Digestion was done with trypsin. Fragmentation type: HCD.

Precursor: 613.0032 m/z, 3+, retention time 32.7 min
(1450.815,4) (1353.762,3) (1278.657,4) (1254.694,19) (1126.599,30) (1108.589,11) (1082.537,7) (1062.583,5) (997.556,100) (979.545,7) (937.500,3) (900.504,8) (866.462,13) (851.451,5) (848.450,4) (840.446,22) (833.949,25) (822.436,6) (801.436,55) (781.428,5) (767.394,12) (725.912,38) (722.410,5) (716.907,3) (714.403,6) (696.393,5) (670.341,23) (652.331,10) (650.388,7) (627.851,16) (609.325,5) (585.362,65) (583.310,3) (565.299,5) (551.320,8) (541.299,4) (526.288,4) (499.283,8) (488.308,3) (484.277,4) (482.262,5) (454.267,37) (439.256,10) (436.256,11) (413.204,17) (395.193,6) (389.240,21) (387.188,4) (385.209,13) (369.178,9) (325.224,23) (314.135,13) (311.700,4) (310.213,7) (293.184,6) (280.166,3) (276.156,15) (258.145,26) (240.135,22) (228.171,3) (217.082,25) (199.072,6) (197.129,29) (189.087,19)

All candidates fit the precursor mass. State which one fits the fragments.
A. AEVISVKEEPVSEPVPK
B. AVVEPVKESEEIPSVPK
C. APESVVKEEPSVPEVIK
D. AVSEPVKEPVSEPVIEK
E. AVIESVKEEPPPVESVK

D, namely AVSEPVKEPVSEPVIEK.

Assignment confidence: almost certain
Marked peaks: 997.56 y9 | 585.36 y5 | 801.44 y7 | 725.91 y13²⁺ | 454.27 internal EPVK | 1126.60 y10 | 197.13 internal PV | 258.15 b3 | 833.95 y15²⁺ | 217.08 internal SE | 325.22 internal PVK | 840.45 b8 | 240.14 b3-H2O | 389.24 y3 | 1254.69 y11 | 189.09 internal SE-CO | 413.20 internal VSEP | 627.85 y11²⁺ | 276.16 y2 | 314.14 internal SEP | 1108.59 y10-H2O | 439.26 internal EPVI | 369.18 b4-H2O | 551.32 internal PVKEP | 499.28 y9²⁺ | 900.50 y8 | 310.21 internal PVI | 979.55 y9-H2O | 650.39 internal PVKEPV | 293.18 y5²⁺ | 714.40 y6 | 822.44 b8-H2O | 199.07 internal SE-H2O | 609.33 internal PVSEPV | 565.30 b6-H2O | 781.43 b15²⁺ | 696.39 y6-H2O | 1450.82 y13 | 387.19 b4 | 488.31 y4 | 228.17 internal VK | 583.31 b6 | 937.50 b9 | 1353.76 y12 | 716.91 y13-H2O²⁺